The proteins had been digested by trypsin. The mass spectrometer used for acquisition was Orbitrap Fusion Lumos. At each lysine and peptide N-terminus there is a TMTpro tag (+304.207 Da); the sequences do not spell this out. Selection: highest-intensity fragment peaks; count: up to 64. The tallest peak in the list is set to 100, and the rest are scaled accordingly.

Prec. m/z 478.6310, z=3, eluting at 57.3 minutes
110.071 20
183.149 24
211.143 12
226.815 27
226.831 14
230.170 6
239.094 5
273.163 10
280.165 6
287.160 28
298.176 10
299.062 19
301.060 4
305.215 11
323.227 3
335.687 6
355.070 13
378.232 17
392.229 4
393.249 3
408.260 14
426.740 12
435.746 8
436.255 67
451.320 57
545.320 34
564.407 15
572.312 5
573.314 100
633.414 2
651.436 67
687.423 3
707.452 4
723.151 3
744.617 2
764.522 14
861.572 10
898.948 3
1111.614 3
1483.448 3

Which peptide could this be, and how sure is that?
MHPLSIK
How sure: secure, 99%
Lower-ranked matches: none

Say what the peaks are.
451.320: y1, 564.407: y2, 651.436: y3, 764.522: y4, 861.572: y5, 436.255: b1, 573.314: b2, 287.160: b2++, 335.687: b3++, 392.229: b4++, 435.746: b5++, 426.740: b5-H2O++, 408.260: a1, 545.320: a2, 183.149: PL-CO internal, 211.143: PL internal, 280.165: PLS-H2O internal, 298.176: PLS internal, 110.071: imm(H), 305.215: intact tag

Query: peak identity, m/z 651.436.
That peak, m/z 651.436, is y3: the last 3 residues (SIK), charge 1+.

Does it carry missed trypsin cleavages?
There are none.

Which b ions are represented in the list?
b1, b2, b3, b4 and b5.

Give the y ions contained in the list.
y1, y2, y3, y4 and y5.